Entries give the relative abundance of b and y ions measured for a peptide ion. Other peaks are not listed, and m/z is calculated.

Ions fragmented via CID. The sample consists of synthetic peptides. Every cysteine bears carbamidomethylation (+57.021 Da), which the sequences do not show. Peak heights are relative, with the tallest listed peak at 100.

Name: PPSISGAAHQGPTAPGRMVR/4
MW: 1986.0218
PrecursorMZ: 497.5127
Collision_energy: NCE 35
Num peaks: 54
175.12 4 y1
195.11 4 b2
203.12 1 y3^2+
239.14 2 y6^3+
274.19 2 y2
281.17 2 y4^2+
282.14 3 b3
296.50 2 y8^3+
309.68 2 y5^2+
328.85 6 y9^3+
358.21 9 y6^2+
393.72 6 y7^2+
395.23 4 b4
405.23 8 y3
409.71 27 b9^2+
436.23 33 y12^3+
444.25 12 y8^2+
459.91 39 y13^3+
473.74 100 b10^2+
482.26 21 b5
483.59 14 y14^3+
492.77 4 y9^2+
502.60 1 y15^3+
528.27 9 b17^3+
531.61 26 y16^3+
539.28 3 b6
550.78 1 b12^2+
561.33 5 y4
569.30 22 y17^3+
571.95 8 b18^3+
585.31 77 y11^2+
598.31 30 y18^3+
601.30 7 b13^2+
610.32 9 b7
618.35 9 y5
636.82 7 b14^2+
653.84 12 y12^2+
681.36 26 b8
685.35 3 b15^2+
689.36 12 y13^2+
713.86 1 b16^2+
715.40 4 y6
724.88 4 y14^2+
753.39 12 y15^2+
786.44 1 y7
791.91 2 b17^2+
796.91 19 y16^2+
818.42 9 b9
853.45 5 y17^2+
857.43 1 b18^2+
896.97 4 y18^2+
946.47 1 b10
1003.50 1 b11
1100.55 1 b12

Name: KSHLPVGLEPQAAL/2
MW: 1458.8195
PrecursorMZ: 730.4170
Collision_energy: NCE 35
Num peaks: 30
216.13 1 b2
274.18 1 y3
353.19 1 b3
360.21 1 b7^2+
402.23 1 y4
466.28 14 b4
481.28 1 b9^2+
499.29 18 y5
529.80 1 b10^2+
563.33 1 b5
593.83 10 b11^2+
628.33 4 y6
629.35 46 b12^2+
662.40 6 b6
664.87 100 b13^2+
666.37 3 y13^2+
719.42 1 b7
741.41 1 y7
798.44 3 y8
832.50 11 b8
897.50 1 y9
961.55 27 b9
994.56 23 y10
1058.60 1 b10
1107.64 2 y11
1186.66 2 b11
1244.70 1 y12
1257.69 1 b12
1328.73 1 b13
1331.73 1 y13

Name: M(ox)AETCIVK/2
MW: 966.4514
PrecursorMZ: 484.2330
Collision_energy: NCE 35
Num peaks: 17
147.11 10 y1
219.08 34 b2
246.18 16 y2
260.15 1 y4^2+
310.68 1 y5^2+
348.12 28 b3
359.27 6 y3
375.20 2 y6^2+
410.72 1 y7^2+
449.17 5 b4
519.30 16 y4
609.20 2 b5
620.34 74 y5
722.28 9 b6
749.39 100 y6
820.42 20 y7
821.35 28 b7

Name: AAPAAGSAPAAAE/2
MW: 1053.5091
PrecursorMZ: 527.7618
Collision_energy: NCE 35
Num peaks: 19
148.06 1 y1
219.10 21 y2
240.13 10 b3
290.13 5 y3
311.17 19 b4
361.17 2 y4
382.21 42 b5
439.23 12 b6
458.22 100 y5
597.30 82 b8
616.29 13 y7
673.32 45 y8
694.35 5 b9
744.35 17 y9
765.39 13 b10
815.39 1 y10
836.43 51 b11
907.46 48 b12
912.44 2 y11

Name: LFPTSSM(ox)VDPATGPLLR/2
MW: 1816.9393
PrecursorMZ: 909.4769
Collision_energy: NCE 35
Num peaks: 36
261.16 1 b2
288.20 1 y2
358.21 1 b3
401.29 1 y3
412.75 1 y8^2+
459.26 1 b4
470.27 1 y9^2+
498.34 1 y4
546.29 1 b5
555.36 5 y5
593.32 1 y11^2+
633.32 1 b6
636.83 1 y12^2+
656.41 4 y6
680.35 1 y13^2+
727.45 1 y7
730.87 1 y14^2+
779.40 100 y15^2+
824.50 22 y8
852.93 3 y16^2+
879.43 4 b8
939.53 10 y9
994.46 7 b9
1038.59 5 y10
1091.51 1 b10
1162.54 2 b11
1185.63 2 y11
1263.59 2 b12
1272.66 3 y12
1320.61 1 b13
1359.69 2 y13
1417.67 1 b14
1460.74 1 y14
1530.75 1 b15
1557.79 2 y15
1643.83 1 b16

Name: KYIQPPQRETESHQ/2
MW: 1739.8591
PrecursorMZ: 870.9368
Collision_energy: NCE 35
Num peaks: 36
284.14 2 y2
292.17 1 b2
371.17 4 y3
405.25 4 b3
428.24 1 b7^2+
500.21 2 y4
506.29 1 b8^2+
507.73 1 y8^2+
533.31 4 b4
556.26 1 y9^2+
601.26 3 y5
604.79 9 y10^2+
621.34 1 b10^2+
630.36 2 b5
668.82 2 y11^2+
685.86 1 b11^2+
725.36 10 y12^2+
727.41 1 b6
729.37 2 b12^2+
730.30 3 y6
797.90 77 b13^2+
806.89 37 y13^2+
855.47 3 b7
886.40 3 y7
1011.57 2 b8
1014.46 1 y8
1111.51 9 y9
1140.62 5 b9
1208.57 100 y10
1241.66 2 b10
1336.62 6 y11
1370.71 15 b11
1449.71 2 y12
1457.74 6 b12
1594.80 1 b13
1612.77 1 y13

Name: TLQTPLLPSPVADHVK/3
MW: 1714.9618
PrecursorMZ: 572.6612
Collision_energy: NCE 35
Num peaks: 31
215.14 14 b2
246.18 1 y2
285.16 1 y5^2+
334.69 3 y6^2+
343.20 4 b3
383.22 11 y7^2+
383.24 11 y3
444.25 14 b4
475.26 32 y9^2+
498.27 3 y4
531.80 5 y10^2+
541.30 6 b5
569.30 1 y5
588.34 1 y11^2+
636.87 66 y12^2+
654.38 4 b6
668.37 10 y6
687.39 54 y13^2+
735.90 4 b14^2+
751.42 100 y14^2+
765.43 7 y7
767.47 6 b7
785.44 4 b15^2+
807.96 2 y15^2+
852.46 1 y8
864.52 1 b8
949.51 7 y9
951.55 2 b9
1048.60 1 b10
1062.59 1 y10
1272.73 1 y12

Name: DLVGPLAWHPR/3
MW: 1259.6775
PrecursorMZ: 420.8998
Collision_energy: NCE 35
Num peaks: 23
175.12 1 y1
205.12 1 y3^2+
229.12 15 b2
272.17 1 y2
298.16 1 y4^2+
328.19 7 b3
333.68 1 y5^2+
385.21 1 b4
390.22 1 y6^2+
409.23 1 y3
438.75 4 y7^2+
467.26 34 y8^2+
482.26 1 b5
495.26 1 b9^2+
516.79 100 y9^2+
573.33 1 y10^2+
595.31 1 y4
595.34 1 b6
666.35 1 y5
666.38 1 b7
779.43 1 y6
852.46 1 b8
876.48 1 y7

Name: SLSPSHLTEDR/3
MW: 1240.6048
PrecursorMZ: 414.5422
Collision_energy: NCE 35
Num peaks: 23
175.12 1 y1
201.12 14 b2
210.10 1 y3^2+
288.16 3 b3
290.15 1 y2
305.15 1 b6^2+
317.16 1 y5^2+
361.70 1 b7^2+
385.69 2 y6^2+
419.19 1 y3
429.21 1 y7^2+
472.24 1 b5
476.74 1 b9^2+
477.74 8 y8^2+
520.24 4 y4
521.25 100 y9^2+
534.25 1 b10^2+
577.79 1 y10^2+
609.30 1 b6
633.32 1 y5
770.38 1 y6
823.43 1 b8
952.47 1 b9

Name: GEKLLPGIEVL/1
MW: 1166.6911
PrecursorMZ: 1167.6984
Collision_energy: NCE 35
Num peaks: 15
360.21 1 y3
428.25 2 b4
473.30 1 y4
530.32 1 y5
541.33 10 b5
627.37 100 y6
638.39 2 b6
695.41 4 b7
740.46 17 y7
808.49 32 b8
853.54 1 y8
937.54 23 b9
981.63 9 y9
1036.60 53 b10
1110.68 1 y10